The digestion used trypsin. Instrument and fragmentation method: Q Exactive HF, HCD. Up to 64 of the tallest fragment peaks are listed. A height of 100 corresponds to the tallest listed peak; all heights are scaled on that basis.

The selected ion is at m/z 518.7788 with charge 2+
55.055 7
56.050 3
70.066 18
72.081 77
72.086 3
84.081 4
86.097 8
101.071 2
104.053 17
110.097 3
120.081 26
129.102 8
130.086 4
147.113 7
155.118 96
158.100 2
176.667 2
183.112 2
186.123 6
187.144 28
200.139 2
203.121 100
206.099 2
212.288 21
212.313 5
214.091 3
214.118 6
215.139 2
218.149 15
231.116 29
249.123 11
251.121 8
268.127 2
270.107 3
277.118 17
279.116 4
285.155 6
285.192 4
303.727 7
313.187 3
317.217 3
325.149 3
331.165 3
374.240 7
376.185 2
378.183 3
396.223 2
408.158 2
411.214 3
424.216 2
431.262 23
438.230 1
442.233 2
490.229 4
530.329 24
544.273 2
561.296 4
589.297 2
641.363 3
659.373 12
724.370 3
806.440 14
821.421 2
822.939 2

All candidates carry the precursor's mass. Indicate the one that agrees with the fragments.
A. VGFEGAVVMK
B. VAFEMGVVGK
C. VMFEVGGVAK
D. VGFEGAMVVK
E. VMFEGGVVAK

C fits best. The b and y ion matches total 2 for A, 1 for B, 10 for C, 2 for D and 8 for E.

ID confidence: confident, 99%
Peak identities:
72.081	V immonium
84.081	K-NH3 immonium
104.053	M immonium
120.081	F immonium
129.102	y1-H2O+
130.086	y1-NH3+
147.113	y1+
200.139	y2-H2O+
203.121	a2+
214.118	int. VGG
218.149	y2+
231.116	b2+
249.123	int. FE-CO
251.121	int. MF-CO
277.118	int. FE
279.116	int. MF
285.155	int. GGVA
313.187	int. VGGV
317.217	y3+
374.240	y4+
376.185	int. FEV
378.183	b3+
408.158	int. MFE
431.262	y5+
530.329	y6+
641.363	y7-H2O+
659.373	y7+
806.440	y8+